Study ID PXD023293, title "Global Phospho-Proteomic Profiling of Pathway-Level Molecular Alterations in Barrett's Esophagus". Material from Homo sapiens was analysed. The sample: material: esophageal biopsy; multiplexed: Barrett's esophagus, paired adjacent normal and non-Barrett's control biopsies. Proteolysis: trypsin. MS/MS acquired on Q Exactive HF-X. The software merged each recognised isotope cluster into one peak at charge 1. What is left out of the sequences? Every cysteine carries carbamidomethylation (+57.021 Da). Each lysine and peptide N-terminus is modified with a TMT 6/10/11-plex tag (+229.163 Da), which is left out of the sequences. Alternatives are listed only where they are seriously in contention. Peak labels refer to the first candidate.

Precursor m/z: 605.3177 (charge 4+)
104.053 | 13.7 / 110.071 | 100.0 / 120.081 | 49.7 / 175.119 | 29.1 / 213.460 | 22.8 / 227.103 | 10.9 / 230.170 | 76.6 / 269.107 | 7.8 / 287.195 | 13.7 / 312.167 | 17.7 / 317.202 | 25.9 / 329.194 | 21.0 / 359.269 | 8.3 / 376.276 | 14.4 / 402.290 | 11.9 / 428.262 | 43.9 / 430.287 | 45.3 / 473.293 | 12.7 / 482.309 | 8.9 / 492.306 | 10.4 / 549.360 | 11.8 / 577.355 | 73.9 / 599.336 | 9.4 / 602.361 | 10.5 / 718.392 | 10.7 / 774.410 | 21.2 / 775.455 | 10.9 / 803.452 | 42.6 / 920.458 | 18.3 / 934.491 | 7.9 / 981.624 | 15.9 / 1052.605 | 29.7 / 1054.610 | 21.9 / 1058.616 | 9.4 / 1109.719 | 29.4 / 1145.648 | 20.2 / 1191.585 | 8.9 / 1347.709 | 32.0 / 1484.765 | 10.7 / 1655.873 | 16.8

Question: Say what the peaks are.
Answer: Imm-M = 104.053, Imm-H = 110.071, Imm-F = 120.081, y1 = 175.119, int(PE) = 227.103, tag ion = 230.170, int(MH) = 269.107, y3-NH3 = 312.167, b1 = 317.202, y3 = 329.194, a2 = 402.290, y4 = 428.262, b2 = 430.287, int(KD) = 473.293, a3 = 549.360, b3 = 577.355, a5 = 775.455, b5 = 803.452, b6 = 934.491, y8 = 1058.616, y9 = 1145.648, y11 = 1347.709, y12 = 1484.765

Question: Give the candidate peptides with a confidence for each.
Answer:
* SIFPEMHSDSASKDVPGR (firm, 99%)

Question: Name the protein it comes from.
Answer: Rho GTPase-activating protein 17 (ARHGAP17, Q68EM7), residues 850 to 867.

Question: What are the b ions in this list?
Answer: b1, b2, b3, b5 and b6.

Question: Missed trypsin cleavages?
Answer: 1, on the C-terminal side of K13.

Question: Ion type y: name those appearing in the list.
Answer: y1, y3, y4, y8, y9, y11 and y12.